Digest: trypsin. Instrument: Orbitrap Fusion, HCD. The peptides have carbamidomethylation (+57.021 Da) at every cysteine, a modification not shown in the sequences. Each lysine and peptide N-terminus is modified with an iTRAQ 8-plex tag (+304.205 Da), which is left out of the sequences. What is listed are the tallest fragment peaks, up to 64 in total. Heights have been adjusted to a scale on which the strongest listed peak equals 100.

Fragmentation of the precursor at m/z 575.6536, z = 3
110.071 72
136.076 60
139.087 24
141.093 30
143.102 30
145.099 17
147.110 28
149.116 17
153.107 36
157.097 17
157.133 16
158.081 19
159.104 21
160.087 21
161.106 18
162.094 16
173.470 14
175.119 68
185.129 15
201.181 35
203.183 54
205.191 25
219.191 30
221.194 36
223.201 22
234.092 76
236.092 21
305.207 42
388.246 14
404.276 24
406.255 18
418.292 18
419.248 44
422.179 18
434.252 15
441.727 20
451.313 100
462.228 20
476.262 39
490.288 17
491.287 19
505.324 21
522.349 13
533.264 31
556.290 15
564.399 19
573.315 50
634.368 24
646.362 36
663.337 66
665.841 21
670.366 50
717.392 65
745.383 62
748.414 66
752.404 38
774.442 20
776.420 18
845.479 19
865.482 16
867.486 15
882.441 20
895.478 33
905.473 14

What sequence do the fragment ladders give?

At charge 3+, a precursor m/z of 575.6536 gives a neutral mass of 1723.939 Da.

y ions, from the C-terminus, starting at water plus a proton (19.018):
y1 175.119: +156.101 = R
y? 462.228: +287.109 = a gap that may be T + W (this step gives no order)
y? 533.264: +71.036 = A
y? 646.362: +113.098 = L/I
y? 717.392: +71.030 = A
Subtract the last y ion from the whole peptide (MH+): 1007.55 = unidentified residues

Beginning at a proton (1.007), read the b ions from the N-terminus:
b1 406.255: +405.248 = T with the terminal +304.21
b2 505.324: +99.069 = V
b3 634.368: +129.044 = E
b4 748.414: +114.046 = N
b5 895.478: +147.064 = F

From b 895.478, y 717.392 and the neutral mass: 113.08 = L/I

Together the steps give TVENFLALA[gap 287.109]R, with each open stretch written as its mass. L is written for L/I.

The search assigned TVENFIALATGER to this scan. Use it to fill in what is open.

TGE accounts for the 287.109 gap (calc. 287.112).
The whole peptide comes to 1723.941 Da, against 1723.939 measured.

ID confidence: 0.99
What each peak is: y1 at 175.12, y4 at 462.23, y5 at 533.26, y6 at 646.36, y7 at 717.39, b1 at 406.26, b2 at 505.32, b3 at 634.37, b4 at 748.41, b5 at 895.48, a5 at 867.49